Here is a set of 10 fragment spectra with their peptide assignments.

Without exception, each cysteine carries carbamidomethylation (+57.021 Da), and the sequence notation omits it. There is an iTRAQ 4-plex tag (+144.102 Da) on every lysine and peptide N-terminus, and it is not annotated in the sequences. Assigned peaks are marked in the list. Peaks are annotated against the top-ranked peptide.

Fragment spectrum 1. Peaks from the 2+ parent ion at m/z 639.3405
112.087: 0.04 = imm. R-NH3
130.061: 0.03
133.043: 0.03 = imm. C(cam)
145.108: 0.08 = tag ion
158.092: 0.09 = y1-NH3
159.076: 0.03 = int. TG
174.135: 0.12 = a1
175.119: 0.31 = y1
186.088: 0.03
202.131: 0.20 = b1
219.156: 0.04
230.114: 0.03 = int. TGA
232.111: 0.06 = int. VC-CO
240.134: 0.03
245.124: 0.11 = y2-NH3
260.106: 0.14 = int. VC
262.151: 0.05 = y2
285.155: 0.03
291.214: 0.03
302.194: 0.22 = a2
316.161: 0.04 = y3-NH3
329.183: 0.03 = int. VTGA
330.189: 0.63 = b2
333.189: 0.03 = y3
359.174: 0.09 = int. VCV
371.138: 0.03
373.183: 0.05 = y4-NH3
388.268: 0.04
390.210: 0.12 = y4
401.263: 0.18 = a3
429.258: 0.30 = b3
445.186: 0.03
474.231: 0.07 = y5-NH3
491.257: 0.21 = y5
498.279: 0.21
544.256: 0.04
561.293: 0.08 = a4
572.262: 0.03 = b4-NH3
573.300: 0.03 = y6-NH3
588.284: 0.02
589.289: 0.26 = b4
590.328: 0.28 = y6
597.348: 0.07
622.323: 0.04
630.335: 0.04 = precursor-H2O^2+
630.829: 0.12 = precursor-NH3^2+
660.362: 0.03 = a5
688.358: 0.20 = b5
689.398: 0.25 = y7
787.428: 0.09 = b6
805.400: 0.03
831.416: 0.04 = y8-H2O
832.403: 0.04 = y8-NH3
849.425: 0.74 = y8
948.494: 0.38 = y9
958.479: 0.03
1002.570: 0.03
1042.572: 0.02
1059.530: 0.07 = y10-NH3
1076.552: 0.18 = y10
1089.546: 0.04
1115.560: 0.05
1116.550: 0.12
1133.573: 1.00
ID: GQVCVVTGASR
Confidence: 0.99
Other contenders: nothing close

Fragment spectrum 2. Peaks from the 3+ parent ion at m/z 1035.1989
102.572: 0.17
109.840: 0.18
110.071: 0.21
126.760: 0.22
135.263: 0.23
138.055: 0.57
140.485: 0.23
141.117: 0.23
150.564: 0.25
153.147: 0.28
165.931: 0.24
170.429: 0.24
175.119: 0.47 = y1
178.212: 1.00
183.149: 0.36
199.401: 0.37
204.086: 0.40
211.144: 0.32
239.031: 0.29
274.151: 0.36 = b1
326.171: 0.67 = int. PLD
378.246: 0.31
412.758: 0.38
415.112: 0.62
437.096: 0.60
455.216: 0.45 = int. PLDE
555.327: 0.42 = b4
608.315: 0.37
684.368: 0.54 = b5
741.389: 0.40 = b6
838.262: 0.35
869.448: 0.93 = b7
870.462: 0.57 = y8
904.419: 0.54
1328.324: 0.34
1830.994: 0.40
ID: EAPLEGQLEAVPLDEAGPSWTTGPPLER
Confidence: 0.90
Other contenders: nothing close

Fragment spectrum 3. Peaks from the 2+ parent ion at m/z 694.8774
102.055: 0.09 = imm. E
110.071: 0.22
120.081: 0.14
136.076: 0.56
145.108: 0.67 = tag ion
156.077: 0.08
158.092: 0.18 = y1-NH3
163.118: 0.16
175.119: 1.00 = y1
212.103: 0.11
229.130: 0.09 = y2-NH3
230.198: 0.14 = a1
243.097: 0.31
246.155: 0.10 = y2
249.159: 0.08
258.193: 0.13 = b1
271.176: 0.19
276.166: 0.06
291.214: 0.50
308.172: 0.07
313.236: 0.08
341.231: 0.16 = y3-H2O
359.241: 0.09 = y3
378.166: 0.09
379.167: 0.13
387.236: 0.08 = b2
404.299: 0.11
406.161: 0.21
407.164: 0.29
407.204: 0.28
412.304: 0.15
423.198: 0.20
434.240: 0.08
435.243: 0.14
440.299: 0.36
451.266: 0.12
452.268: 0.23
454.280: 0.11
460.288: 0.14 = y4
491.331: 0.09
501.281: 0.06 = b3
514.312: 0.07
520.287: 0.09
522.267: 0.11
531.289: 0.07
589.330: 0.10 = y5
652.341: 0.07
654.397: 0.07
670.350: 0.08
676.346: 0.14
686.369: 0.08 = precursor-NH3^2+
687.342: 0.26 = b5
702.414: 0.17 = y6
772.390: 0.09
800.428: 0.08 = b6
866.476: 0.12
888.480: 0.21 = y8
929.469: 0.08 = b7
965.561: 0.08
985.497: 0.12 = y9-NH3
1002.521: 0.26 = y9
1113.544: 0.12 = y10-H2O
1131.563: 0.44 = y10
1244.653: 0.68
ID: LENGEIETIAR
Confidence: 0.99
Other contenders: nothing close

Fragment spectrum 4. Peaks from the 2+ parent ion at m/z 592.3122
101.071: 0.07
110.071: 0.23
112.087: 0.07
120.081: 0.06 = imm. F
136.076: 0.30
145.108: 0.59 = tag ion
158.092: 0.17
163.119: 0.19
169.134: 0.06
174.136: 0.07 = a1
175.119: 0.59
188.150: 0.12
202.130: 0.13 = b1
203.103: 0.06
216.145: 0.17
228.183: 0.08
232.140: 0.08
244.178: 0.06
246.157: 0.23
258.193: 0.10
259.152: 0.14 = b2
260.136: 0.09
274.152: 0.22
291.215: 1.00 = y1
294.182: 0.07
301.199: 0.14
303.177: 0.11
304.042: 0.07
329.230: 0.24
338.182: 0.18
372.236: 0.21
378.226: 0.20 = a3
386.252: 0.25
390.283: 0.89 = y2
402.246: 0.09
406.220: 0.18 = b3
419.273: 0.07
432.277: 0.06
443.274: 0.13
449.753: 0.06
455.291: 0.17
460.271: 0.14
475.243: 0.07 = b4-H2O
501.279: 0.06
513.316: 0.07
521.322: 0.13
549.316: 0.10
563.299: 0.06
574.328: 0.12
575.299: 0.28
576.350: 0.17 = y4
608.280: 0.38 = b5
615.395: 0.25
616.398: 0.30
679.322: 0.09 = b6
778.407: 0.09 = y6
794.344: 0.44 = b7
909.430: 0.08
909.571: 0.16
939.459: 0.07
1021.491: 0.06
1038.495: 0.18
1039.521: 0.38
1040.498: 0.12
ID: GGFSDADVK
Confidence: 0.99
Other contenders: nothing close

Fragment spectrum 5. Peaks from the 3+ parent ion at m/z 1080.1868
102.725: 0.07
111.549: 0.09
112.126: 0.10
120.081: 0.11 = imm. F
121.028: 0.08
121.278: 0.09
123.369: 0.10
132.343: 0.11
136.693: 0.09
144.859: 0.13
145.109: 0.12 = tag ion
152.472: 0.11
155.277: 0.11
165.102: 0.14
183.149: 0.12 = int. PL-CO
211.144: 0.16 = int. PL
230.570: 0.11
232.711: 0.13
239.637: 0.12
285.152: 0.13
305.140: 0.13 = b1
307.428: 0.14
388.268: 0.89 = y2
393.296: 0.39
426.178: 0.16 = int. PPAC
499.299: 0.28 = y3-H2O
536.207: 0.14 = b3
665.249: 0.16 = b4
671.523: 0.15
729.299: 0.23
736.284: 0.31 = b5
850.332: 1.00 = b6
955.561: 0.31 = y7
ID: CCAEANPPACYGTVLAEFQPLVEEPK
Confidence: 0.90
Other contenders: nothing close

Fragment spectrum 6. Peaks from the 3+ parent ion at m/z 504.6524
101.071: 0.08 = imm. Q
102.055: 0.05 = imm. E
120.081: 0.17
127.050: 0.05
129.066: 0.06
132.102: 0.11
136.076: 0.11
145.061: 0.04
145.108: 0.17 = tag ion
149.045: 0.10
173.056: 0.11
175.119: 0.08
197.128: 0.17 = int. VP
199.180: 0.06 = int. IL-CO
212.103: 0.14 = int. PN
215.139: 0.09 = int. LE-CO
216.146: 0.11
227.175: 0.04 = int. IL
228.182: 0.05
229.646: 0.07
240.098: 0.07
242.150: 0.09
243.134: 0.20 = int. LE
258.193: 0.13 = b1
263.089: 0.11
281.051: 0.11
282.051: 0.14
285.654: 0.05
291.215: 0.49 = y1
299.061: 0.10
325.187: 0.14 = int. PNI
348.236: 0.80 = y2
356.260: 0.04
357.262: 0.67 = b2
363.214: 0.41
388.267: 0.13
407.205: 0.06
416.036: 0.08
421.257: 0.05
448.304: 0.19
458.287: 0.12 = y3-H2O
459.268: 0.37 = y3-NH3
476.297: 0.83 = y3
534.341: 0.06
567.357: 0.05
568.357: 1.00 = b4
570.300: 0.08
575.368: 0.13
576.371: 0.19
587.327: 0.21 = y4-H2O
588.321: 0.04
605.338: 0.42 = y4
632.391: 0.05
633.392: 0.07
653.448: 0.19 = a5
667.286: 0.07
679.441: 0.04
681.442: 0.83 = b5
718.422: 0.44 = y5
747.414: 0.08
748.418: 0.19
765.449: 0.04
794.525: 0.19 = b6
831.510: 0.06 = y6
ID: IVPNILLEQGK
Confidence: 0.99
Other contenders: nothing close

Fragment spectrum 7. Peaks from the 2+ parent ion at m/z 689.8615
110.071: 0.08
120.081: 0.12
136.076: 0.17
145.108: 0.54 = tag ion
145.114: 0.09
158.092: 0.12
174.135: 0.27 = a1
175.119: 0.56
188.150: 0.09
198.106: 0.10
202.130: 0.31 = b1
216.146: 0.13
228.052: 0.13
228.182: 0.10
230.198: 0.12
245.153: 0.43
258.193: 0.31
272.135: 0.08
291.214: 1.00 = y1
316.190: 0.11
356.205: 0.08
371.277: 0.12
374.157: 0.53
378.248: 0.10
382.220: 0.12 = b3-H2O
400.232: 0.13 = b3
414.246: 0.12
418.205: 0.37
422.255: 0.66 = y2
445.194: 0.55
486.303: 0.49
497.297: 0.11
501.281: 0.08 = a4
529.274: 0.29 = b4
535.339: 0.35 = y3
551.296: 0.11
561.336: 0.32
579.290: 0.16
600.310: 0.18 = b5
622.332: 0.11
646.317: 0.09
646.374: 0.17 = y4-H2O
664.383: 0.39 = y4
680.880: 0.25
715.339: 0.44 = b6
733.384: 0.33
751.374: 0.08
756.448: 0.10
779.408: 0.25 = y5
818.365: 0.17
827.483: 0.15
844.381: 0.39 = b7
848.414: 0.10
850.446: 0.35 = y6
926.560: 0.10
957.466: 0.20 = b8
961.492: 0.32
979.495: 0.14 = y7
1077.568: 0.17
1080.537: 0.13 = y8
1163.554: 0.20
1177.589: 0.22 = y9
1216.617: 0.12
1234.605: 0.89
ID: GPTEADELMK
Confidence: 0.99
Other contenders: nothing close

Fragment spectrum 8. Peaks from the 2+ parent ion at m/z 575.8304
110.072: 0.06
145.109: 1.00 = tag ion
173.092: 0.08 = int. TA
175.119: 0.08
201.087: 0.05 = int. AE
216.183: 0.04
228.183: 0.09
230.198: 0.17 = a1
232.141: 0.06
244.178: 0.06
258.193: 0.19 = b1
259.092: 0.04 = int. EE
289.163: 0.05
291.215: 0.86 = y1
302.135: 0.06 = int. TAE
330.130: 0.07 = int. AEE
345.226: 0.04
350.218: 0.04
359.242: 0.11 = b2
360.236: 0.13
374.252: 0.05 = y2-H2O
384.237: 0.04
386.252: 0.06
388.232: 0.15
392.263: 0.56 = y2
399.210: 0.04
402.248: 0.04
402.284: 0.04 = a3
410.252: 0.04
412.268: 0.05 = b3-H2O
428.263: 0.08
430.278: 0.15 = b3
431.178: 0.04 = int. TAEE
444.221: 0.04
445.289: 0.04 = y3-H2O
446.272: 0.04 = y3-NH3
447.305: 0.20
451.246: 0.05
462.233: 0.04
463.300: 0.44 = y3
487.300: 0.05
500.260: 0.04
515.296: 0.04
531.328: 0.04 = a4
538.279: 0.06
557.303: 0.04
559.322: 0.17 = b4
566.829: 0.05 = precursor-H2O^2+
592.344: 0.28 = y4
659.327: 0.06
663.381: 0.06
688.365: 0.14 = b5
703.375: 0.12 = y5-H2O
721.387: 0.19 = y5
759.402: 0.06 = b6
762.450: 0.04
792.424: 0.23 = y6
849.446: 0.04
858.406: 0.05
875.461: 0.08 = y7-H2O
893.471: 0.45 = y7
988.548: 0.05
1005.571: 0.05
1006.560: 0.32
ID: ITAEEATK
Confidence: 0.99
Other contenders: nothing close

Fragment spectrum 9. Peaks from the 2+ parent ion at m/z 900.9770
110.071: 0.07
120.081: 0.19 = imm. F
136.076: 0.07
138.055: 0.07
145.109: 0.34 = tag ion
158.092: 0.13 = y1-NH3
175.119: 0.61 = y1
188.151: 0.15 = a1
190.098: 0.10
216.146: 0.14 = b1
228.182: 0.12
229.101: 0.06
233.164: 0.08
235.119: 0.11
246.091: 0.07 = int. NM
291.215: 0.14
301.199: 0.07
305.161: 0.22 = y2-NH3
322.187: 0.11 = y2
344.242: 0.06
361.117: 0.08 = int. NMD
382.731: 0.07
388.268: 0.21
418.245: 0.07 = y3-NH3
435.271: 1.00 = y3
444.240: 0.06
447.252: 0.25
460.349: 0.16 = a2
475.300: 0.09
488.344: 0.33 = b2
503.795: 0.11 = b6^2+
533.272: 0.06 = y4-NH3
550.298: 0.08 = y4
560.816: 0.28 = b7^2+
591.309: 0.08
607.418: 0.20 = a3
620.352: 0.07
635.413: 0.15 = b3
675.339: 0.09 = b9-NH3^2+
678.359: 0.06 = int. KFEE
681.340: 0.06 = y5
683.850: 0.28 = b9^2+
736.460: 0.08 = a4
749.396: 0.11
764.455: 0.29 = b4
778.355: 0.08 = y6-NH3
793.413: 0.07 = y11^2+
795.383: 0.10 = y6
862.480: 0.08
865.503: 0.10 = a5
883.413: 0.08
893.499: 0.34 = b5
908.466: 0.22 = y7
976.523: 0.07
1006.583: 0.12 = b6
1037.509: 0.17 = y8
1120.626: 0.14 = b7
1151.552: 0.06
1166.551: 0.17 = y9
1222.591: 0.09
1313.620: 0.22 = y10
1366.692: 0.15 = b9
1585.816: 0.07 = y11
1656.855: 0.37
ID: AKFEELNMDLFR
Confidence: 0.99
Other contenders: nothing close

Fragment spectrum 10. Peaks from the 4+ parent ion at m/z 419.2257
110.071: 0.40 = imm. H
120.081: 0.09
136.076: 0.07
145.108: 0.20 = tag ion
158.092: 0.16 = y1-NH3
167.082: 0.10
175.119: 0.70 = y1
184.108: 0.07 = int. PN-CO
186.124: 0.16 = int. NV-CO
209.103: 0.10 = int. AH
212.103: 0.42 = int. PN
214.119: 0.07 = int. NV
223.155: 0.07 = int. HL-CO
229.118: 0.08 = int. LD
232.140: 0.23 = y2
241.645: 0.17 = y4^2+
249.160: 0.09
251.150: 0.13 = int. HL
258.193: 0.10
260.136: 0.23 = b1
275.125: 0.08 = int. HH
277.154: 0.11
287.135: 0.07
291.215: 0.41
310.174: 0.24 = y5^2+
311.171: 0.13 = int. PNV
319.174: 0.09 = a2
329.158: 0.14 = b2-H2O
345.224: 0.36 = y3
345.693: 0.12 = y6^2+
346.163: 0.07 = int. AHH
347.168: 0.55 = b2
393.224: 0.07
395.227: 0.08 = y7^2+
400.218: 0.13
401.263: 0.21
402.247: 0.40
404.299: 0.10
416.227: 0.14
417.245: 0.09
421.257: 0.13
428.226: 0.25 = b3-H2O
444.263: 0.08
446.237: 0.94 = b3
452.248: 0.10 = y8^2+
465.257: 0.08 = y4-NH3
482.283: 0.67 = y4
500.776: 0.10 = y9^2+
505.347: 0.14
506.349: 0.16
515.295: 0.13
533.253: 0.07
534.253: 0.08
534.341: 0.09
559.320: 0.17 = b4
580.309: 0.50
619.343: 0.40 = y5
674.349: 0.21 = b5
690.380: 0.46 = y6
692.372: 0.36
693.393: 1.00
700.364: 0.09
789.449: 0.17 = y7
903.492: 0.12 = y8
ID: DSVLDPNVAHHLGR
Confidence: 0.99
Other contenders: nothing close

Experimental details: Sample organism: Mus musculus. Experimental condition: material: sperm; itraq mix: Cmtm4 knockout and wild type. Cleaved with trypsin. Instrument | Q Exactive.